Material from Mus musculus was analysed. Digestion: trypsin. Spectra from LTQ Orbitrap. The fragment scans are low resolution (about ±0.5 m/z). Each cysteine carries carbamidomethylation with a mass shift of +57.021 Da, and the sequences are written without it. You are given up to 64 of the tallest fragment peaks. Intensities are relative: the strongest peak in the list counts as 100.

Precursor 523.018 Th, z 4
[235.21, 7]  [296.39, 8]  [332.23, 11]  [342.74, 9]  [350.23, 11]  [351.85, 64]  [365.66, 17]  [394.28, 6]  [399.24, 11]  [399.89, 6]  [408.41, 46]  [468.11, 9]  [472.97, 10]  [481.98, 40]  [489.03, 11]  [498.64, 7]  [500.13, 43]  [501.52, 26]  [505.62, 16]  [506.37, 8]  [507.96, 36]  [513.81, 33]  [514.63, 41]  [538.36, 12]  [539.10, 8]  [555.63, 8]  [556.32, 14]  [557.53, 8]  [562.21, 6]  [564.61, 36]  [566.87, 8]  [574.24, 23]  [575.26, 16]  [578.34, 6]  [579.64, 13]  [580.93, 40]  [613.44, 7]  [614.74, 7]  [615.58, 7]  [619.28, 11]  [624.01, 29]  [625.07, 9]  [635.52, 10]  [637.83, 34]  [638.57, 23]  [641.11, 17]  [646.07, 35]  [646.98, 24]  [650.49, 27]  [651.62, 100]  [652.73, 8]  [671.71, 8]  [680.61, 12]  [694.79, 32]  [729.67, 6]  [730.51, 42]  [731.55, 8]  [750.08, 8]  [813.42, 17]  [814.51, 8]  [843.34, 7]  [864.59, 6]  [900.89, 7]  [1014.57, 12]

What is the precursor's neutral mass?
Taking the proton mass 1.00728 off the m/z and then multiplying by 4 gives 2088.043 Da.

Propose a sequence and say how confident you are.
HPDSHQLFIGNLPHEVDK[Label:13C(6)]
Confidence: 99%

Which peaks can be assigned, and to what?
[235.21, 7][b2]  [296.39, 8][?]  [332.23, 11][b3-H2O]  [342.74, 9][?]  [350.23, 11][b3 or y3-NH3]  [351.85, 64][b6^2+]  [365.66, 17][y6^2+]  [394.28, 6][?]  [399.24, 11][?]  [399.89, 6][?]  [408.41, 46][b7^2+]  [468.11, 9][?]  [472.97, 10][?]  [481.98, 40][b8^2+]  [489.03, 11][?]  [498.64, 7][?]  [500.13, 43][?]  [501.52, 26][?]  [505.62, 16][?]  [506.37, 8][?]  [507.96, 36][y9^2+]  [513.81, 33][?]  [514.63, 41][?]  [538.36, 12][b9^2+]  [539.10, 8][?]  [555.63, 8][?]  [556.32, 14][b5-H2O]  [557.53, 8][?]  [562.21, 6][?]  [564.61, 36][y10^2+]  [566.87, 8][b10^2+]  [574.24, 23][b5]  [575.26, 16][?]  [578.34, 6][?]  [579.64, 13][?]  [580.93, 40][y15^3+]  [613.44, 7][?]  [614.74, 7][?]  [615.58, 7][?]  [619.28, 11][y16^3+]  [624.01, 29][b11^2+]  [625.07, 9][?]  [635.52, 10][?]  [637.83, 34][y11^2+]  [638.57, 23][?]  [641.11, 17][?]  [646.07, 35][?]  [646.98, 24][?]  [650.49, 27][?]  [651.62, 100][y17^3+]  [652.73, 8][?]  [671.71, 8][?]  [680.61, 12][b12^2+]  [694.79, 32][y12^2+]  [729.67, 6][?]  [730.51, 42][y6]  [731.55, 8][y6 M+1]  [750.08, 8][?]  [813.42, 17][?]  [814.51, 8][?]  [843.34, 7][y7]  [864.59, 6][?]  [900.89, 7][?]  [1014.57, 12][y9]